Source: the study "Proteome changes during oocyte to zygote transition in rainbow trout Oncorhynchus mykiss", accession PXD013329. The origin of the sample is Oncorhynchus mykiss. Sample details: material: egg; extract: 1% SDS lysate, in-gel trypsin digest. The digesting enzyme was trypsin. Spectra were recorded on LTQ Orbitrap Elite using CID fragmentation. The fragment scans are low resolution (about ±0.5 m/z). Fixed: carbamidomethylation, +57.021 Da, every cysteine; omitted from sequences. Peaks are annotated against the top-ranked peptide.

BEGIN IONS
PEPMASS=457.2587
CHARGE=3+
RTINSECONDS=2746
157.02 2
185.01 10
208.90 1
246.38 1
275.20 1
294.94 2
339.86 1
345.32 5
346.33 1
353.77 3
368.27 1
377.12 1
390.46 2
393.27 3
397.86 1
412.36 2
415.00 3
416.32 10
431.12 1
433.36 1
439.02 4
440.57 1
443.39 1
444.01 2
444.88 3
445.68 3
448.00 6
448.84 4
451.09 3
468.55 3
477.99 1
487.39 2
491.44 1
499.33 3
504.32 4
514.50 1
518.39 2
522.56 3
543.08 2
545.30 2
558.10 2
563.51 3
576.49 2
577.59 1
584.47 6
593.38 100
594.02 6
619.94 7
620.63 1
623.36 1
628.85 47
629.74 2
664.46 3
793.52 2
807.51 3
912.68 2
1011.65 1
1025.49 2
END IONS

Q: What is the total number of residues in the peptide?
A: It has 13 residues.

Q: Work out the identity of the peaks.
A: 345.32 = y3+ | 416.32 = y4+ | 664.46 = y6+ | 793.52 = y7+ | 522.56 = y9++ | 593.38 = y11++ | 628.85 = y12++ | 185.01 = b2+ | 353.77 = b7++ | 807.51 = b8+ | 444.88 = y8-H2O++ | 584.47 = y11-H2O++ | 619.94 = y12-H2O++ | 504.32 = b10-H2O++

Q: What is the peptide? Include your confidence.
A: IAAAHIETFAVAR
ID confidence: near certain

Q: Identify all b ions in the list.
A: b2, b7 and b8.

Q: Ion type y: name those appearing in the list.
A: y3, y4, y6, y7, y9, y11 and y12.

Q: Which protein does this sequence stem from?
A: Vitellogenin (vtg1, Q92093), residues 905 to 917 (not unique: other genes encoding it, 42).